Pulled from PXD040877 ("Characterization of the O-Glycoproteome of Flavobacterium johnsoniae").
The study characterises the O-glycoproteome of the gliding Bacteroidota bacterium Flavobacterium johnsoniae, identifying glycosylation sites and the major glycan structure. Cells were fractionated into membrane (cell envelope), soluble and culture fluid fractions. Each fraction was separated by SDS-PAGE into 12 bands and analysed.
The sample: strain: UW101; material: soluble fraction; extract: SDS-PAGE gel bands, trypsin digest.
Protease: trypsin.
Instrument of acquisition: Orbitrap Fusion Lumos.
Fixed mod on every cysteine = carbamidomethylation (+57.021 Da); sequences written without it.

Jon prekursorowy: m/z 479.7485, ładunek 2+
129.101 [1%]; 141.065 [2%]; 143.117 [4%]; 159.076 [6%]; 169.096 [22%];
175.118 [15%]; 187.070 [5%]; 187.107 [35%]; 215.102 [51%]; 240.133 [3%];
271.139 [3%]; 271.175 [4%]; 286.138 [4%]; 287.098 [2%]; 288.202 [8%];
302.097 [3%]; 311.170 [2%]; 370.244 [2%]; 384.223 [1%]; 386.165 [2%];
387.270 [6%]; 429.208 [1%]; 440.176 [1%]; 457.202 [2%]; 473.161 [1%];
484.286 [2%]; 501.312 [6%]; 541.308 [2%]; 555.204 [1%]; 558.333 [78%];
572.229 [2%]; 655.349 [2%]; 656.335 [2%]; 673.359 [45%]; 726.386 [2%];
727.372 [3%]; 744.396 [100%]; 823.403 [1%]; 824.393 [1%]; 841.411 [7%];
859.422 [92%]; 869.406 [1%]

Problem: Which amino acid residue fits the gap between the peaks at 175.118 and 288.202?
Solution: The gap amounts to 113.084; the matching residue is leucine or isoleucine (L/I) at residue mass 113.084.

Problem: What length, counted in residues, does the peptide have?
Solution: The peptide is 9 residues long.

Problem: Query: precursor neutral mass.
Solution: In daltons, 957.482, from (m/z − 1.00728) × 2.

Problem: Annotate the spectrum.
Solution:
  159.08 int. DA-CO
  175.12 y1
  187.07 int. DA
  187.11 a2
  215.10 b2
  271.14 int. GNV
  271.18 y2-NH3
  286.14 b3
  287.10 int. DGN
  288.20 y2
  302.10 int. DAD
  370.24 y3-NH3
  384.22 int. GNVI
  386.17 int. DGNV
  387.27 y3
  440.18 b5-H2O
  484.29 y4-NH3
  501.31 y4
  541.31 y5-NH3
  555.20 b6-NH3
  558.33 y5
  572.23 b6
  655.35 y6-H2O
  656.34 y6-NH3
  673.36 y6
  726.39 y7-H2O
  727.37 y7-NH3
  744.40 y7
  841.41 y8-H2O
  859.42 y8

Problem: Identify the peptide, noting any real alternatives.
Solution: {"VDADGNVIR": "99%"}